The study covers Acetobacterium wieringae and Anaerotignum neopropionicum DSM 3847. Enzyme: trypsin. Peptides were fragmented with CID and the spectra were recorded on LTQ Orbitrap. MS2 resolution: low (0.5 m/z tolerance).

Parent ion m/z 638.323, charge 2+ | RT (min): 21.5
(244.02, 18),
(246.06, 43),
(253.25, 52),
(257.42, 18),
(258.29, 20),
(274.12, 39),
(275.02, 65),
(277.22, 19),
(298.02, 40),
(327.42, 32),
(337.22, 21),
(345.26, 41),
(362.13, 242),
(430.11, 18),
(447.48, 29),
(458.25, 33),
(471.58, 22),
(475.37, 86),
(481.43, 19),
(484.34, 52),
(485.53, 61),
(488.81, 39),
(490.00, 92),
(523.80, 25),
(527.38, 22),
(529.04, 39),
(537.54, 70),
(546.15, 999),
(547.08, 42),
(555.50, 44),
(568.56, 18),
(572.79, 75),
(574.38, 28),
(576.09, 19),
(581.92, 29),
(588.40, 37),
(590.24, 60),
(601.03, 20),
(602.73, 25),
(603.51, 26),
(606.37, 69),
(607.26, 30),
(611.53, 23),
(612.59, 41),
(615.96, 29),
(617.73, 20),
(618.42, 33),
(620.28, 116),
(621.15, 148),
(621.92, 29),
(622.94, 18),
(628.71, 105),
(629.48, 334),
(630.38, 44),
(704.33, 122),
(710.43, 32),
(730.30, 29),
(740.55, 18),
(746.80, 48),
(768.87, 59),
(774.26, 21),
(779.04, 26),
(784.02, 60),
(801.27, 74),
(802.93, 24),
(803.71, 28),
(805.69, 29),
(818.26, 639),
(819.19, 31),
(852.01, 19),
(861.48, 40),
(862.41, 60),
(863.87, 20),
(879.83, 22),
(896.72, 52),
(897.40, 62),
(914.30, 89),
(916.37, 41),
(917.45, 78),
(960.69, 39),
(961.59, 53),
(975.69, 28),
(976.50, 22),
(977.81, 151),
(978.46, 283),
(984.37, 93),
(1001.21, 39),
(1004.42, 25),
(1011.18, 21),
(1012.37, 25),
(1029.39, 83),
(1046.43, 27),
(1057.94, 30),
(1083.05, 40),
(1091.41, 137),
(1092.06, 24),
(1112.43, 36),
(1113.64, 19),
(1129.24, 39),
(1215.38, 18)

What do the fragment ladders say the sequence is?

The precursor at m/z 638.323, charge 2+, has a neutral mass of 1274.631 Da.

y ladder, starting at 19.018 for water plus a proton, read from the C-terminus:
y2 275.02: +256.00 = a mass that would fit K/Q + K/Q
y3 362.13: +87.11 = S
y4 475.37: +113.24 = L/I
y5 590.24: +114.87 = D
y6 704.33: +114.09 = N
y7 818.26: +113.93 = N
y8 978.46: +160.20 = C(+57.02)
y9 1091.41: +112.95 = L/I
Delta mass, final y ion to intact peptide (MH+): 184.23 = possibly A + L/I, or P + S

b series, N-terminal residue first, counted from a proton (1.007):
b? 298.02: +297.01 = possibly C(+57.02) + H
b? 914.30: +616.28 = a gap of unknown composition
Spacing between the final b ion and MH+ minus water: 343.33 = a gap of unknown composition

Partial sequence: [184.23 Da]LC[+57.0215]NNDLS[256.00 Da]. Leu and Ile weigh the same, so both are written L.

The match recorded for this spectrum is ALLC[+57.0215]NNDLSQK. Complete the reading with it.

The gap of 184.23 is AL, calculated 184.121.
The gap of 256.00 is QK, calculated 256.154.
Total: 1274.629 Da calculated, 1274.631 Da from the precursor.

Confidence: 99%
Ion assignments: [(275.02, "y2"), (298.02, "b3"), (362.13, "y3"), (475.37, "y4"), (490.00, "y8++"), (546.15, "y9++"), (590.24, "y5"), (629.48, "prec-H2O++"), (704.33, "y6"), (818.26, "y7"), (819.19, "y7 isotope"), (897.40, "b8-NH3"), (914.30, "b8"), (978.46, "y8"), (984.37, "b9-NH3"), (1091.41, "y9"), (1112.43, "b10-NH3")]